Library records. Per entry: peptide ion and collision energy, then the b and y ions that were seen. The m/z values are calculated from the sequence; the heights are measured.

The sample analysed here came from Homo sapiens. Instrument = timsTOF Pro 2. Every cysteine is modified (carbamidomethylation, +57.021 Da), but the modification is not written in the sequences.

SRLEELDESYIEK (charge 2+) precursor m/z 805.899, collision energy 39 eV
389.239 65 y3
486.267 78 b4
615.310 68 b5
768.377 47 y6
843.421 54 b7
972.463 28 b8
1059.495 48 b9
1125.531 100 y9
1222.559 47 b10

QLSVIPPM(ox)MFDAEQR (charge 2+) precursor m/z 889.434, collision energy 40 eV
242.150 52 b2
428.250 100 b4
541.334 38 b5
618.284 39 y5
638.387 22 b6
1237.534 22 y10
1350.618 30 y11

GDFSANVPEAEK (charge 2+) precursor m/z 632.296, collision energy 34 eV
320.124 50 b3
573.288 65 y5
672.356 100 y6
691.305 40 b7
786.399 58 y7
857.436 60 y8
944.468 25 y9

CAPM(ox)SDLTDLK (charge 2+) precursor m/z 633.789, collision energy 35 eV
232.075 93 b2
260.197 100 y2
375.224 90 y3
563.195 88 b5
589.356 86 y5
791.415 54 y7
938.450 77 y8
1035.503 69 y9